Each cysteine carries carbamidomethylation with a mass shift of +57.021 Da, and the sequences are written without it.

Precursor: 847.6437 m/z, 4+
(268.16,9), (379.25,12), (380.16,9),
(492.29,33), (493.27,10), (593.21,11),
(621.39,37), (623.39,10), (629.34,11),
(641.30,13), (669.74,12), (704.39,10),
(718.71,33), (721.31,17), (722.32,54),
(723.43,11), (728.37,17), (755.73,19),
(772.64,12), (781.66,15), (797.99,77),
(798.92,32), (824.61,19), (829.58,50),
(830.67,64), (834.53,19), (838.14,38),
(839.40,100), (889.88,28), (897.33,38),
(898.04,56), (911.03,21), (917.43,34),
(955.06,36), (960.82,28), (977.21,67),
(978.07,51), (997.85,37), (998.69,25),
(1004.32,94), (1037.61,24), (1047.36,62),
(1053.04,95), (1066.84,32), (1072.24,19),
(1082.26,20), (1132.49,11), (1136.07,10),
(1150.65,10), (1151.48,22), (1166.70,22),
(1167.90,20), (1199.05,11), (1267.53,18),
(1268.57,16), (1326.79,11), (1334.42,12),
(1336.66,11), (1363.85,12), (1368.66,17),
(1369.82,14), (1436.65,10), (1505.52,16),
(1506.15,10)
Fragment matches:
- y3, 379.25
- y4, 492.29
- y5, 621.39
- y6, 722.32
- y9, 1037.61
- y10, 1166.70
- y11, 1267.53
- y12, 1368.66
- y14(2+), 797.99
- y18(2+), 977.21
- y24(2+), 1334.42
- b6, 593.21
- b7, 721.31
- b11, 1150.65
- b12, 1336.66
- b17(2+), 897.33
- b28(2+), 1505.52
- b11-18, 1132.49
- b16-18(2+), 838.14
- y6-18 or b7-17, 704.39
- y4 iso1, 493.27
- y6 iso1, 723.43
- y10 iso1, 1167.90
- y11 iso1, 1268.57
- y12 iso1, 1369.82
Putative peptide: ADDSGFQSNN(deam)LWVGSLTPETTESDLTELFGR - 0.45; else ADDSGFQSN(deam)NLWVGSLTPETTESDLTELFGR - 0.35; else ADDSGFQ(deam)SNNLWVGSLTPETTESDLTELFGR - 0.05; else none of these - 0.15
Same sequence; the site is what is uncertain.
Precursor neutral mass: 3386.546 Da

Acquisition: Taxon: Arabidopsis thaliana. Digestion protease: trypsin. MS/MS acquired on LTQ Orbitrap Velos. Expect fragment mass errors of up to 0.5 m/z.